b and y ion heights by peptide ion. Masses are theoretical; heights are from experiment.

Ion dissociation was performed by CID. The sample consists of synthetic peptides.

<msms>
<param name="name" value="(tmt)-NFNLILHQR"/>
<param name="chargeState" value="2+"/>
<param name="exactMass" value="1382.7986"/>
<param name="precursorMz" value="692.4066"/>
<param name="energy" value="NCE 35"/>
<Mz>303.1775 333.7059 344.2131 390.2480 440.2365 447.2694 491.2816 520.8036 541.3214 553.3205 605.3245 666.4045 718.4086 779.4886 831.4926 893.5316 944.5767 1040.6000 1081.6356 1209.6942</Mz>
<I>92 23 310 11 218 34 195 57 161 379 873 379 666 207 987 356 999 333 218 299</I>
<label>"y2" "y5^2" "b1" "y6^2" "y3" "y7^2" "b2" "y8^2" "b7^2" "y4" "b3" "y5" "b4" "y6" "b5" "y7" "b6" "y8" "b7" "b8"</label>
</msms>

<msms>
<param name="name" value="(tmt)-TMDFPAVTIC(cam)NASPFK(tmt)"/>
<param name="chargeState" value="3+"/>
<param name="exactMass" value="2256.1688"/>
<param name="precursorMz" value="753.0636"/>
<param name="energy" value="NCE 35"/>
<Mz>310.7021 376.2757 446.7581 523.3442 526.7734 577.2853 583.3155 620.3969 633.8394 683.3735 707.4290 718.8921 724.3537 767.4185 778.4661 821.4065 892.5090 991.5120 1052.5397 1092.5597 1165.6237 1205.6438 1365.7397</Mz>
<I>43 101 29 43 72 29 58 999 43 43 724 14 116 29 87 362 145 232 130 72 14 130 29</I>
<label>"y3^2" "y1" "y6^2" "y2" "y7^2" "b3" "y8^2" "y3" "y9^2" "y10^2" "y4" "y11^2" "b4" "y12^2" "y5" "b5" "y6" "b7" "y7" "b8" "y8" "b9" "y10"</label>
</msms>

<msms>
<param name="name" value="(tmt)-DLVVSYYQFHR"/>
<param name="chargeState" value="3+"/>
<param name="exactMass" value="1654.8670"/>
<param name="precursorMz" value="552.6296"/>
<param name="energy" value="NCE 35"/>
<Mz>175.1190 230.1268 294.1561 312.1779 345.1971 375.6877 457.2194 458.2812 459.2463 500.7354 557.3496 587.3049 599.8038 656.4180 741.3849 743.4501 750.3682 906.5134 913.4315 1000.4636 1069.5768 1099.5320 1198.6003 1344.7037</Mz>
<I>150 140 30 250 150 240 350 500 639 679 500 699 40 659 370 579 999 320 220 280 50 20 30 30</I>
<label>"y1" "y3^2" "y4^2" "y2" "b1" "y5^2" "y6^2" "b2" "y3" "y7^2" "b3" "y4" "y9^2" "b4" "b10^2" "b5" "y5" "b6" "y6" "y7" "b7" "y8" "y9" "b9"</label>
</msms>

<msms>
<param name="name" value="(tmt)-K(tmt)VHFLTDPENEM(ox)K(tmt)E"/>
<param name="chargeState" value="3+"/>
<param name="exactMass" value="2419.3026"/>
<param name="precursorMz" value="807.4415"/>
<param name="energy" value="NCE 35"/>
<Mz>412.2813 485.8156 505.3183 542.3576 561.2709 587.4281 592.8814 650.3949 652.3537 686.4965 698.9213 763.4426 781.3963 820.4641 823.5554 884.9854 895.4393 1121.5345 1236.5615 1299.7825 1337.6093</Mz>
<I>50 80 20 90 40 20 50 999 20 20 10 40 50 20 10 40 20 220 20 40 10</I>
<label>"b3^2" "b4^2" "y2" "b5^2" "y7^2" "b1" "b6^2" "b7^2" "y3" "b2" "b8^2" "b9^2" "y4" "b10^2" "b3" "b11^2" "y5" "y7" "y8" "b7" "y9"</label>
</msms>

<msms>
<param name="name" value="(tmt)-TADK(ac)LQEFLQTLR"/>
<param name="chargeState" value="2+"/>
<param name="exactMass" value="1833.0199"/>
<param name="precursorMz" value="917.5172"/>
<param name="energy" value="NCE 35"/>
<Mz>288.2030 331.2179 389.2507 402.2550 464.7687 517.2819 529.2900 602.8242 630.3933 659.3799 687.3875 723.3955 752.4119 773.9194 777.4617 800.4716 906.5043 928.5301 1034.5629 1057.5728 1147.6470 1204.6411 1317.7252 1432.7794 1445.7838 1503.8165 1546.8314 1659.9155</Mz>
<I>10 90 60 80 20 949 110 20 80 50 290 30 10 50 280 270 90 130 230 260 190 160 999 110 80 140 30 60</I>
<label>"y2" "b1" "y3" "b2" "b6^2" "b3" "b7^2" "b8^2" "y5" "y10^2" "b4" "b10^2" "y12^2" "b11^2" "y6" "b5" "y7" "b6" "y8" "b7" "y9" "b8" "b9" "y11" "b10" "y12" "b11" "b12"</label>
</msms>

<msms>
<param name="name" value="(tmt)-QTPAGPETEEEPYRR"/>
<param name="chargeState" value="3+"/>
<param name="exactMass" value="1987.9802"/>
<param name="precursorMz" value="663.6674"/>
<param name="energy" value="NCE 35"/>
<Mz>247.6453 296.1717 331.2201 358.2288 360.6930 425.2143 459.2765 489.7356 494.2834 540.2595 556.3292 591.3362 604.7808 627.3663 653.3071 681.8179 684.3878 717.3364 720.3787 765.8628 781.4406 816.3867 849.4213 907.9415 910.4832 978.4639 1011.5308 1079.5116 1140.5735 1269.6160 1398.6586 1658.7747</Mz>
<I>30 679 20 240 310 440 330 50 30 799 20 190 20 989 100 180 559 60 70 629 10 460 80 999 460 30 70 40 230 210 250 20</I>
<label>"y3^2" "y4^2" "y2" "b1" "y5^2" "y6^2" "b2" "y7^2" "y3" "y8^2" "b3" "y4" "y9^2" "b4" "y10^2" "y11^2" "b5" "y12^2" "y5" "y13^2" "b6" "y14^2" "y6" "b14^2" "b7" "y7" "b8" "y8" "b9" "b10" "b11" "b13"</label>
</msms>

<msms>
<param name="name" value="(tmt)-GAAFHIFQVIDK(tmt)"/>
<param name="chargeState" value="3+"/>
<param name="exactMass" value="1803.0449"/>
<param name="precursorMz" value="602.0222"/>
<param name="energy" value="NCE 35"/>
<Mz>357.2003 358.2288 376.2757 413.7423 429.2659 487.2765 489.7947 491.3027 546.3367 551.3058 576.3343 604.3867 614.8662 657.3820 703.4551 713.3932 714.8955 723.9189 826.4773 831.5137 973.5457 978.5822 1091.6663</Mz>
<I>400 130 350 440 20 280 60 270 20 999 190 10 10 170 230 150 140 10 100 110 30 130 10</I>
<label>"b5^2" "b2" "y1" "b6^2" "b3" "b7^2" "y6^2" "y2" "y7^2" "b8^2" "b4" "y3" "y8^2" "b10^2" "y4" "b5" "b11^2" "y10^2" "b6" "y5" "b7" "y6" "y7"</label>
</msms>

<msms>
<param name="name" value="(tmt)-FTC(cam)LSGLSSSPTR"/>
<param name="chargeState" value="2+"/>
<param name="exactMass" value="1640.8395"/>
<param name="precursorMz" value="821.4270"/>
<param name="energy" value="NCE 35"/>
<Mz>373.2194 374.2034 377.2386 460.2514 478.2863 502.7722 547.2834 582.7875 633.3113 634.3155 638.3170 747.3995 751.4010 804.4210 838.4330 891.4531 895.4545 1004.5371 1008.5386 1095.5706 1164.5677 1182.6027 1265.6155 1269.6346 1467.7351</Mz>
<I>110 20 430 140 220 10 190 10 20 260 370 110 420 440 280 579 340 300 390 310 579 150 999 370 200</I>
<label>"y3" "y7^2" "b1" "y4" "b2" "y10^2" "y5" "y11^2" "y12^2" "y6" "b3" "y7" "b4" "y8" "b5" "y9" "b6" "y10" "b7" "b8" "y11" "b9" "y12" "b10" "b12"</label>
</msms>

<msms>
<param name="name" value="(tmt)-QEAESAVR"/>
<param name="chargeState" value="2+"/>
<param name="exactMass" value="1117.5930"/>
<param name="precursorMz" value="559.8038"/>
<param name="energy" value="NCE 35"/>
<Mz>175.1190 274.1874 281.1532 316.6718 345.2245 358.2288 381.1931 432.2565 487.2714 632.3362 687.3511 761.3788 774.3831 845.4202 944.4886</Mz>
<I>340 40 20 50 40 240 10 959 579 460 999 370 200 649 549</I>
<label>"y1" "y2" "y5^2" "y6^2" "y3" "b1" "y7^2" "y4" "b2" "y6" "b4" "y7" "b5" "b6" "b7"</label>
</msms>

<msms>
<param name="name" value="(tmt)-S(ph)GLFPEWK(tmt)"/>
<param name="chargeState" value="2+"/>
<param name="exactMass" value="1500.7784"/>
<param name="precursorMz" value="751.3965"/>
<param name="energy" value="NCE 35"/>
<Mz>376.2757 397.1686 454.1900 553.3158 562.3550 567.2741 691.3976 714.3425 788.4504 811.3953 935.5188 940.4379 1048.6029 1105.6244 1126.5172</Mz>
<I>220 130 30 10 470 270 40 769 999 10 310 180 70 240 60</I>
<label>"y1" "b1" "b2" "y7^2" "y2" "b3" "y3" "b4" "y4" "b5" "y5" "b6" "y6" "y7" "b7"</label>
</msms>

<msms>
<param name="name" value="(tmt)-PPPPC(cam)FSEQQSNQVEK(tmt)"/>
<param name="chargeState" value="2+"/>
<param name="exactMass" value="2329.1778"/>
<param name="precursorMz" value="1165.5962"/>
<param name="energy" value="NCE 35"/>
<Mz>376.2757 424.2757 505.3183 521.3285 604.3867 732.4453 778.4119 846.4882 856.9092 905.4356 925.4803 933.5203 953.9620 1002.4883 1012.5123 1061.5789 1141.5549 1189.6375 1269.6135 1318.6801 1397.6721 1405.7120 1484.7041 1552.7805 1598.7471 1712.8112 1726.8057 1809.8639 1825.8740 1906.9166 1954.9166</Mz>
<I>340 50 380 20 280 160 160 220 10 130 280 509 999 899 180 260 470 350 350 140 340 380 120 220 200 60 280 440 310 769 420</I>
<label>"y1" "b2" "y2" "b3" "y3" "y4" "b5" "y5" "y12^2" "y13^2" "b6" "y6" "y14^2" "y15^2" "b7" "y7" "b8" "y8" "b9" "y9" "b10" "y10" "b11" "y11" "b12" "y12" "b13" "y13" "b14" "y14" "b15"</label>
</msms>

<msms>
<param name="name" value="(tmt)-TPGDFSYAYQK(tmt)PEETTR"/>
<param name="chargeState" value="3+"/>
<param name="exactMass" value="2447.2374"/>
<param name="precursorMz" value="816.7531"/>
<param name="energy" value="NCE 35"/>
<Mz>331.2179 377.2143 428.2707 485.2921 506.2569 545.3087 600.3190 609.3380 635.2995 690.8697 726.3882 732.3522 747.3875 834.4195 851.4359 858.9535 907.4799 924.9701 972.0012 982.4836 997.4828 1010.9943 1036.5225 1059.5208 1068.5199 1087.0463 1089.6101 1137.5702 1217.6687 1231.5833 1359.6418 1380.7321 1451.7692</Mz>
<I>190 90 10 20 90 50 290 50 10 50 80 330 60 50 60 340 50 539 170 70 50 30 150 999 100 70 80 110 30 30 20 50 10</I>
<label>"b1" "y3" "b2" "b3" "y4" "y7^2" "b4" "y8^2" "y5" "y9^2" "y10^2" "y6" "b5" "b6" "y12^2" "b11^2" "b12^2" "y13^2" "b13^2" "y14^2" "b7" "y15^2" "b14^2" "y16^2" "b8" "b15^2" "y7" "b16^2" "y8" "b9" "b10" "y9" "y10"</label>
</msms>

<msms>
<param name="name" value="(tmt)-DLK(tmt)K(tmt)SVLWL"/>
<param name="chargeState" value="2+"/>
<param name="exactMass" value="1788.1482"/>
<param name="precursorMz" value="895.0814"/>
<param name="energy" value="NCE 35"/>
<Mz>345.1971 458.2812 586.9022 630.4182 666.4444 679.9524 722.9865 736.4944 815.5391 829.5341 974.6236 1172.7970 1331.8815 1358.8975 1444.9656 1471.9816</Mz>
<I>40 20 100 190 110 579 769 999 430 559 50 20 30 20 60 10</I>
<label>"b1" "b2" "b4^2" "b5^2" "y7^2" "b6^2" "y8^2" "b7^2" "b3" "b8^2" "y6" "b4" "y7" "b6" "y8" "b7"</label>
</msms>